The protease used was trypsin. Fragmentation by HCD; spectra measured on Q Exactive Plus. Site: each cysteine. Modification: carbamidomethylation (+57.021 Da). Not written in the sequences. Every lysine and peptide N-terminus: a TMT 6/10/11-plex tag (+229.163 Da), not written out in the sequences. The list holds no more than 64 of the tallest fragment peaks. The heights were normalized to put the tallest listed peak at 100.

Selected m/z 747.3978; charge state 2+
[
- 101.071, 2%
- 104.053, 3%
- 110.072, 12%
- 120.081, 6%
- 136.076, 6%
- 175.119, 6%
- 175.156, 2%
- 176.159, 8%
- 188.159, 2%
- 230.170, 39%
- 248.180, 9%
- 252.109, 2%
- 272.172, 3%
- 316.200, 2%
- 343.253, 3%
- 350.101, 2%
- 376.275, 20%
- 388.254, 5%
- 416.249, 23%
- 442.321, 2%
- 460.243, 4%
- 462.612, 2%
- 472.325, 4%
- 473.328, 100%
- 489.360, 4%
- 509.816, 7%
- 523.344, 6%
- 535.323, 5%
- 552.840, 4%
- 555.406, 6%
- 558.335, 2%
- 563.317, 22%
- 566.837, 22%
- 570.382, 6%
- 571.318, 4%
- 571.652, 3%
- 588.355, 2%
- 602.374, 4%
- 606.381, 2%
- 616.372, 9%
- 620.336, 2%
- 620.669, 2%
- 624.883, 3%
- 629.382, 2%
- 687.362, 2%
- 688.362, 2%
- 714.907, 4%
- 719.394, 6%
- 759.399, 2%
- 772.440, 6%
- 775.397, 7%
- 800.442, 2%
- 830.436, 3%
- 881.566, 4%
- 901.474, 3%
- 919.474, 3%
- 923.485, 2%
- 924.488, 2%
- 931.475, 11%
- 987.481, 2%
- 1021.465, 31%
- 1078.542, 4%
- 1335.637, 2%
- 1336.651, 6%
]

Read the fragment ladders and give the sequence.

Precursor m/z 747.3978 at 2+ works out to 1492.781 Da neutral mass.

y series, C-terminal residue first, counted from water plus a proton (19.018):
y1 376.275: +357.257 = K(+229.16)
y2 473.328: +97.053 = P
y3 588.355: +115.027 = D
y4 719.394: +131.039 = M
y6 931.475: +212.081 = a gap that may be D + P (this step gives no order)
y7 1078.542: +147.067 = F
Remainder from the last y ion to MH+: 415.25 = W with the terminal +229.16

b ladder as read from the N-terminus, with a proton (1.007) as the base:
b1 416.249: +415.242 = W with the terminal +229.16
b2 563.317: +147.068 = F
b4 775.397: +212.080 = a gap that may be D + P (this step gives no order)
b6 1021.465: +246.068 = a gap that may be D + M (this step gives no order)
From the last b ion to the whole peptide (MH+ - H2O): 454.31 = a gap that may be K(+229.16) + P (this step gives no order)

These steps get as far as WF<212.080>MDPK, leaving the gaps open.

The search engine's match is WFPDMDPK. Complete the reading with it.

PD weighs 212.080, for the gap of 212.080.
The peptide's calculated mass is 1492.779 Da.

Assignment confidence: firm
Labelled peaks:
- 473.328: y_2
- 230.170: tag ion
- 1021.465: b_6
- 416.249: b_1
- 563.317: b_2
- 376.275: y_1
- 931.475: y_6
- 775.397: b_4
- 120.081: F immonium
- 719.394: y_4
- 535.323: a_2
- 388.254: a_1
- 1078.542: y_7
- 104.053: M immonium
- 588.355: y_3